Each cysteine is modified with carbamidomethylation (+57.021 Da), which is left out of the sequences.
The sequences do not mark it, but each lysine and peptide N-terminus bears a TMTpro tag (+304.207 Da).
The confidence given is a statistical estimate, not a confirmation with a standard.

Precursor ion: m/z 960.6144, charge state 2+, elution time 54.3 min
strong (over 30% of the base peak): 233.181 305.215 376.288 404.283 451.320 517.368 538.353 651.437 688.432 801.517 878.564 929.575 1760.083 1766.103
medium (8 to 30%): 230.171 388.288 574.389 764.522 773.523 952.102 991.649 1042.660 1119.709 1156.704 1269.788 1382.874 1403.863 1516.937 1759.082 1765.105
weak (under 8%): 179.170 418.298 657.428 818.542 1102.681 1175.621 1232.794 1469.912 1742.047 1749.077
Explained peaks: b1 = 404.283, y2 = 538.353, y1 = 451.320, b6 = 929.575, b4 = 688.432, b2 = 517.368, y3 = 651.437, a1 = 376.288, intact tag = 305.215, b5 = 801.517, y5 = 878.564, b8 = 1156.704, y6 = 991.649, b7 = 1042.660, y4 = 764.522, b9 = 1269.788, b3 = 574.389, precursor-NH3++ = 952.102, y7 = 1119.709, b10 = 1382.874, y11 = 1516.937, y10 = 1403.863, a5 = 773.523, y8 = 1232.794, b11 = 1469.912, y7-NH3 = 1102.681
ID: VLGNLQLNLLSK (prob. 99%)
Modified residues: only the fixed ones; Calculated mass: 1919.2065 Da; Error: +4.0 ppm; Share of listed intensity explained: 76%; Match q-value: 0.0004; Source protein: Exocyst complex component 7 (EXOC7, Q9UPT5); Location: 552-563; Protein's organism: Homo sapiens; Stretches of unproven order: none

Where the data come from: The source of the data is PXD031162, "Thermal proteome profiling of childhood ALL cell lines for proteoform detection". The sample was obtained from Homo sapiens. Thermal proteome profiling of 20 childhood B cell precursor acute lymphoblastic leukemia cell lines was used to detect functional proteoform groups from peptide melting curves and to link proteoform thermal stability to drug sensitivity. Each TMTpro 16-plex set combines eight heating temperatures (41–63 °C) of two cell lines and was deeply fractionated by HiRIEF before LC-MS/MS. Sample details: material: cells; health: childhood B cell precursor acute lymphoblastic leukemia; extract: soluble protein after heat treatment; fraction: 56. The peptides result from digestion with trypsin. Instrument: Q Exactive HF; fragmentation: HCD.